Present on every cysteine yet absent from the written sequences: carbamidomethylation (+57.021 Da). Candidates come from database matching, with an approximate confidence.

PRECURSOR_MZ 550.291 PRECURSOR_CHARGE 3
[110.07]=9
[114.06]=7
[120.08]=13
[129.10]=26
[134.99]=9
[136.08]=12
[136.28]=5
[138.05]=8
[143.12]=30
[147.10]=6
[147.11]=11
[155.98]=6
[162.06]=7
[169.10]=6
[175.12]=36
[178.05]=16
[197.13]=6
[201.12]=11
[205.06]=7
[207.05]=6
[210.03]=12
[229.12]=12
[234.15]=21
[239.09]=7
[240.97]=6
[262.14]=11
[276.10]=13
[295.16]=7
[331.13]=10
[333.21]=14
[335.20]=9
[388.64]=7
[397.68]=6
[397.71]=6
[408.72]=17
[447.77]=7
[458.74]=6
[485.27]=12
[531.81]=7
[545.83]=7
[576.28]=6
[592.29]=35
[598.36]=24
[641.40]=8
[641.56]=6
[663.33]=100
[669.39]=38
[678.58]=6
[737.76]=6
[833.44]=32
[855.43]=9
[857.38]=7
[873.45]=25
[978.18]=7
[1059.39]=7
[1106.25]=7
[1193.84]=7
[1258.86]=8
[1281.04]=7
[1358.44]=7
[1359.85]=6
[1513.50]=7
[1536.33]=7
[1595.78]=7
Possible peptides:
1. KADIGIAM(+15.99)GIAGSDVSK - 99%
Calculated monoisotopic mass: 1647.8502 Da; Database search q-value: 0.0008; Measured neutral mass: 1647.851 Da; Residues whose order the peaks leave open: K1-G5, G12-D14
Marked peaks:
y1: 147.11
y2: 234.15
y3: 333.21
y6: 592.29
y7: 663.33
y9: 833.44
b5: 485.27
b6: 598.36
b7: 669.39
b7++: 335.20
b8++: 408.72
b9: 873.45
y1-H2O: 129.10
DI-CO internal: 201.12
M(+15.99)G internal: 205.06
DI internal: 229.12
AM(+15.99)G internal: 276.10
AGSD internal: 331.13

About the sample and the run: This one is from Sus scrofa domesticus. Digestion was done with trypsin. Instrument = Q Exactive Plus; fragmentation = HCD.